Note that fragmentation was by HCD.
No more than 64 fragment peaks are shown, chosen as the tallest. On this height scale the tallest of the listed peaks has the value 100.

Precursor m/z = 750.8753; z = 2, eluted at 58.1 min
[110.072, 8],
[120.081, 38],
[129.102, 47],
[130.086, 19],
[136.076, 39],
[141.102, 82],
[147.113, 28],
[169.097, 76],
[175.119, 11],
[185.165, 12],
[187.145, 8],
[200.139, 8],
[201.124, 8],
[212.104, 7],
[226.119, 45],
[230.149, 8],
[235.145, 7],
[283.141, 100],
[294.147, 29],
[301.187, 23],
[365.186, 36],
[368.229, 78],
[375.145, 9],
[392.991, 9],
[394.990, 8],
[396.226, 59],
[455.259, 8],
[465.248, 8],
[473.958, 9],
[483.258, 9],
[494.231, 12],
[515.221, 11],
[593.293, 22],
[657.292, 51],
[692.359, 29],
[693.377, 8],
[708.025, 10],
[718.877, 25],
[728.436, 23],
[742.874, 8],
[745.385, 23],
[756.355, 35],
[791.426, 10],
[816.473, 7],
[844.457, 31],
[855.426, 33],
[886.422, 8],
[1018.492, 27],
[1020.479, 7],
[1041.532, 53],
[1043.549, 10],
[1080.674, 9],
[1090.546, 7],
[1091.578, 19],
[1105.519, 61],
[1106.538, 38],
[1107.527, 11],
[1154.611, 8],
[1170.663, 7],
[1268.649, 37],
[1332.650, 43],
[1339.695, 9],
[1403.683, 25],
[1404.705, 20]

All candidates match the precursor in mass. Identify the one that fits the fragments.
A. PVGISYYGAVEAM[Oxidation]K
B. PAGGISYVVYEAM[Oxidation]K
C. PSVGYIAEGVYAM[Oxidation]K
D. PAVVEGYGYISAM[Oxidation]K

B

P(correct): 99%
Peak labels:
283.141  b4
141.102  a2
368.229  a5
169.097  b2
1105.519  y9
396.226  b5
1041.532  y9-CH4SO
657.292  y5
129.102  y1-H2O
226.119  b3
1332.650  y12
136.076  immonium Y
1268.649  y12-CH4SO
365.186  y3
756.355  y6
855.426  y7
844.457  b9
692.359  y6-CH4SO
294.147  y2
147.113  y1
1018.492  y8
718.877  parent-CH4SO++
1403.683  y13
745.385  b8
301.187  y3-CH4SO
593.293  y5-CH4SO
130.086  y1-NH3
494.231  y4
791.426  y7-CH4SO
483.258  b6
1339.695  y13-CH4SO
201.124  int IS
230.149  y2-CH4SO
455.259  a6
465.248  b6-H2O
1154.611  y10-CH4SO